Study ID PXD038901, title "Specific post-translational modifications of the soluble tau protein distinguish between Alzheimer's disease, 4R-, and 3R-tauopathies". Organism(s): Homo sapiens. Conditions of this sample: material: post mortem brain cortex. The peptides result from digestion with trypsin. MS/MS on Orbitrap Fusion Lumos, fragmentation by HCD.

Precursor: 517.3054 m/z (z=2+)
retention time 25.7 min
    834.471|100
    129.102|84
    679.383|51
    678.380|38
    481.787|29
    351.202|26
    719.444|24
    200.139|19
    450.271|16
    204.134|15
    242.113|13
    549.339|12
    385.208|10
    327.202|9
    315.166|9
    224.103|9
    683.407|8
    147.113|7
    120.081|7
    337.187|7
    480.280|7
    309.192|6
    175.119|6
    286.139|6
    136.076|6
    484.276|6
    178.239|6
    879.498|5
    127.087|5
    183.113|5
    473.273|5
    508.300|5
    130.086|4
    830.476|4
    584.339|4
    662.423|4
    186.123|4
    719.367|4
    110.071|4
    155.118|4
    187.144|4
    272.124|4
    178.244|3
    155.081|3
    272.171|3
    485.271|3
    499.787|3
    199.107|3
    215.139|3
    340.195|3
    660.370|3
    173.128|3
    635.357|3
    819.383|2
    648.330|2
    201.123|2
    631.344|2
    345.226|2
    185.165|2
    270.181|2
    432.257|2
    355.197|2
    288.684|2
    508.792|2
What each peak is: 120.081 (Imm-F), 129.102 (y1-H2O), 130.086 (y1-NH3), 147.113 (y1), 183.113 (b2-NH3), 186.123 (y2-H2O), 200.139 (b2), 204.134 (y2), 270.181 (internal GLV), 286.139 (internal DGL), 315.166 (b3), 351.202 (y3), 385.208 (internal DGLV), 432.257 (y4-H2O), 450.271 (y4), 473.273 (y9-NH3++), 481.787 (y9++), 485.271 (b5), 508.300 (parent-H2O++), 508.792 (parent-NH3++), 549.339 (y5), 584.339 (b6), 662.423 (y6), 683.407 (b7), 719.444 (y7), 830.476 (b8), 834.471 (y8)
Peptide matches: {"AKDGLVVFGK": "very high"}
Molecular formula: C48H80N12O13; Precursor mass error: -0.5 ppm; Bonds covered: 9 of 9; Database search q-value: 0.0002; Organism: Homo sapiens; Precursor neutral mass: 1032.596 Da; Order not fixed by the main ion series: none